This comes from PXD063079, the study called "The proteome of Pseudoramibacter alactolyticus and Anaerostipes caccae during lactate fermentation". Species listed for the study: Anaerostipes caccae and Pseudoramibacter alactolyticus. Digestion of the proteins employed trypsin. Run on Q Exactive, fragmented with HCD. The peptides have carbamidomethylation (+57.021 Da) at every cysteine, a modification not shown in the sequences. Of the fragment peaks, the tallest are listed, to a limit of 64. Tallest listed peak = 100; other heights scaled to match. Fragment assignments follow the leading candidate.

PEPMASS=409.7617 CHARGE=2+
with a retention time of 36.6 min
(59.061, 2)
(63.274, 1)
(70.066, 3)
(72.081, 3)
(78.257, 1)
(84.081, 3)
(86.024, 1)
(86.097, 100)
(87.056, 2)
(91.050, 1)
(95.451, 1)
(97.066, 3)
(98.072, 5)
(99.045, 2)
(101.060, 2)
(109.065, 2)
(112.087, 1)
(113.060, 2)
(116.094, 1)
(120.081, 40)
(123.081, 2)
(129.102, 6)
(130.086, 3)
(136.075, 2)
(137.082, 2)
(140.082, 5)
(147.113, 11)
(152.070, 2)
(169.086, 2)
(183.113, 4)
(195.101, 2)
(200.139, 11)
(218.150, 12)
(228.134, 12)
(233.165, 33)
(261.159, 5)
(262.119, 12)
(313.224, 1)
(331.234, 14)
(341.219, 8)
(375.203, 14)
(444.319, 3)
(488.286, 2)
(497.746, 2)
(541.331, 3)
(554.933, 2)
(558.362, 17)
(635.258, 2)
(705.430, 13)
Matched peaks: 86.097: immonium L/I, 120.081: immonium F, 233.165: a2+, 558.362: y5+, 375.203: b3+, 331.234: y3+, 705.430: y6+, 228.134: int NI, 262.119: int FN, 218.150: y2+, 200.139: y2-H2O+, 147.113: y1+, 341.219: int NIL, 129.102: y1-H2O+, 261.159: b2+, 130.086: y1-NH3+, 84.081: immonium K-NH3, 541.331: y5-NH3+, 444.319: y4+, 488.286: b4+, 87.056: immonium N, 313.224: y3-H2O+
Peptide: LFNILAK, 0.99
Mods: none | Elemental formula: C40H67N9O9 | Calculated monoisotopic mass: 817.5062 Da | Intensity explained: 85% | Backbone bonds with an ion: 6 of 6 | Protein's organism: Anaerostipes caccae | Order not fixed by the main ion series: none